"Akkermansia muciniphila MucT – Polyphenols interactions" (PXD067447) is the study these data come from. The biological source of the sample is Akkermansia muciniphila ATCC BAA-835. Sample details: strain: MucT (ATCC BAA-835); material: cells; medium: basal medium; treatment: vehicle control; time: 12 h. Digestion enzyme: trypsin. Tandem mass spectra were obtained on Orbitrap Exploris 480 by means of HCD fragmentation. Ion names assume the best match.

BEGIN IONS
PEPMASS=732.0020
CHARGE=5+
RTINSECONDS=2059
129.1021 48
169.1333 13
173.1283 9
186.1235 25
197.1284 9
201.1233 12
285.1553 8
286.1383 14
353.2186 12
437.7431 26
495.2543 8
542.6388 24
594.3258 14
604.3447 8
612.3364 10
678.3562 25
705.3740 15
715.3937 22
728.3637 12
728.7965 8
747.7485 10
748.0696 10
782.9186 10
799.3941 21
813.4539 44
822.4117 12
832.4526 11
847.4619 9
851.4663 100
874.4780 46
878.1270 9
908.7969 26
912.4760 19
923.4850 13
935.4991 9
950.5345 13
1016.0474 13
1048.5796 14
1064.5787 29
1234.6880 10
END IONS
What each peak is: 678.3562 is y6; 874.4780 is y8 +PV; 437.7431 is y8++; 715.3937 is y14++; 813.4539 is y16++ +PV; 542.6388 is y16+++; 604.3447 is y18+++ +GK; 747.7485 is y22+++; 728.3637 is b7; 799.3941 is b8 +A; 912.4760 is b9 +I; 923.4850 is b17++; 1016.0474 is b19++ +GK; 169.1333 is int PV-CO; 186.1235 is int GK; 197.1284 is int PV; 286.1383 is int DVA
ID: AAQKDDVAIIDFKTTLDGKPVAEAVGKPVGFLEGR
Estimated confidence: 0.90
Calculated mass: 3654.9621 Da
Mass error: +3.1 ppm
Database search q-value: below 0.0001
Protein: Trigger factor (tig, B2UQZ3)
Organism: Akkermansia muciniphila
Precursor neutral mass: 3654.974 Da